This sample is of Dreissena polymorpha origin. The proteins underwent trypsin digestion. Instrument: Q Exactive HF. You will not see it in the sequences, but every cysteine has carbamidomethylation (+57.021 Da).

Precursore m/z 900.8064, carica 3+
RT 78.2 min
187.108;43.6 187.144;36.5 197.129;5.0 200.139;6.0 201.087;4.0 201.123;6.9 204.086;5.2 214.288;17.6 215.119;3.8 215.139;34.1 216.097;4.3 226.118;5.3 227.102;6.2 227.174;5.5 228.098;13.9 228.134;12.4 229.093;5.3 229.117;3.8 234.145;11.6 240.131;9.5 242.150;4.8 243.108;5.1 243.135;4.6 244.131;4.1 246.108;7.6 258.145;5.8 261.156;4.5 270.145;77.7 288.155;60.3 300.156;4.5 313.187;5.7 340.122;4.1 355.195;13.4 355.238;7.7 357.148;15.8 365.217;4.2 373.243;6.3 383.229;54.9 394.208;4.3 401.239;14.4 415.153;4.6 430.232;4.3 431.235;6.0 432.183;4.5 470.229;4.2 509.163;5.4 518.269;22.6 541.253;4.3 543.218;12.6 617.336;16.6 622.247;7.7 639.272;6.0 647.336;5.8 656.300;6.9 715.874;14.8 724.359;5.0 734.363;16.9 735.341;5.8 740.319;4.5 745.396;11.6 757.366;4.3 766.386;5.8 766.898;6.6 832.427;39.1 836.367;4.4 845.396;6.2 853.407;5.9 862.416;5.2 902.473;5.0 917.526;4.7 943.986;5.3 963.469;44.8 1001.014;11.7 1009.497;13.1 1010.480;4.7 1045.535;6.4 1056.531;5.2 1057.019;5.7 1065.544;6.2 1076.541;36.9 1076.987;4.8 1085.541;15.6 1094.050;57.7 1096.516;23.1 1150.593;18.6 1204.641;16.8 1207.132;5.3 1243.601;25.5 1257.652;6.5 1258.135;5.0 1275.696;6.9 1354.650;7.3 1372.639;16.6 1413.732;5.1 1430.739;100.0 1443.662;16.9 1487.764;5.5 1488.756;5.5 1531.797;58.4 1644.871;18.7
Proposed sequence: SVTLLGENNQITPEKLMSQVSNAAR (0.99)
Modifications: none; Monoisotopic mass: 2699.3912 Da; Explained intensity: 70%; Cleavages seen: 18 of 24; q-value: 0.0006; From protein: Alpha-2-macroglobulin (DPMN_107739, A0A9D4K7I7); Residues: 737-761; Species: Dreissena polymorpha
Explained peaks:
b2 187.11
internal-TL-CO 187.14
internal-TL-H2O 197.13
internal-QV-CO 200.14
internal-VT 201.12
internal-TL 215.14
internal-SQ 216.10
internal-PE 227.10
internal-LL 227.17
internal-QV 228.13
internal-NN 229.09
internal-QI 242.15
internal-NQ 243.11
internal-EK 258.15
b3-H2O 270.15
b3 288.16
internal-LGE 300.16
internal-PEK 355.20
internal-NNQ 357.15
a4 373.24
b4-H2O 383.23
b4 401.24
y4 431.24
y5 518.27
y6 617.34
y13 2+ 715.87
y7 745.40
y8 832.43
y17 2+ 943.99
y9 963.47
y18 2+ 1001.01
b10 1056.53
y19-NH3 2+ 1057.02
y19 2+ 1065.54
y10 1076.54
y20-NH3 2+ 1085.54
y20 2+ 1094.05
y21 2+ 1150.59
y11 1204.64
y22 2+ 1207.13
y23 2+ 1257.65
y13 1430.74
y14 1531.80
y15 1644.87